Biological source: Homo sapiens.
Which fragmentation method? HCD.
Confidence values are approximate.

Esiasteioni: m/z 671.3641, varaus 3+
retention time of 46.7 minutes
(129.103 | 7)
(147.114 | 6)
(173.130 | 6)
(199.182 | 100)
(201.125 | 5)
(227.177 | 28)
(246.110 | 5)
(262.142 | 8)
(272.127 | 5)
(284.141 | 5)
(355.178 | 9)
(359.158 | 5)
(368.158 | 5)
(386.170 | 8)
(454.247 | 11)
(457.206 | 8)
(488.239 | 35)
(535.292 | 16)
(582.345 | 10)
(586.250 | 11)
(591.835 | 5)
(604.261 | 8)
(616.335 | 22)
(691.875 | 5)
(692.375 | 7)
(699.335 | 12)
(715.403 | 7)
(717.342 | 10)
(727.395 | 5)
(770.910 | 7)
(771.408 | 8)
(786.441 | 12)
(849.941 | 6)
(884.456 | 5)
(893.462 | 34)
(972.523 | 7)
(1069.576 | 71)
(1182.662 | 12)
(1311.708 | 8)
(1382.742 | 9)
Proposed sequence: LISGTSAAELPWAVKPEDK (confident, 99%)
PTMs: none
Molecular formula: C91H146N22O29
Explained intensity: 89%
Protein: Epidermal growth factor receptor substrate 15 (EPS15, P42566)
Measured neutral mass: 2011.070 Da
Stretches of unproven order: G4-T5, P16-E17
Explained peaks: 147.114 -> y1 | 262.142 -> y2 | 488.239 -> y4 | 616.335 -> y5 | 715.403 -> y6 | 786.441 -> y7 | 972.523 -> y8 | 1069.576 -> y9 | 535.292 -> y9(2+) | 1182.662 -> y10 | 591.835 -> y10(2+) | 1311.708 -> y11 | 1382.742 -> y12 | 691.875 -> y12(2+) | 727.395 -> y13(2+) | 770.910 -> y14(2+) | 849.941 -> y16(2+) | 893.462 -> y17(2+) | 227.177 -> b2 | 129.103 -> y1-H2O | 884.456 -> y17-H2O(2+) | 199.182 -> a2 | 173.130 -> IS-CO internal | 201.125 -> IS internal | 246.110 -> SGT internal | 272.127 -> AAE internal | 284.141 -> PW internal | 355.178 -> PWA internal | 359.158 -> SAAE internal | 454.247 -> PWAV internal | 582.345 -> PWAVK internal | 692.375 -> y12(2+) isotope | 771.408 -> y14(2+) isotope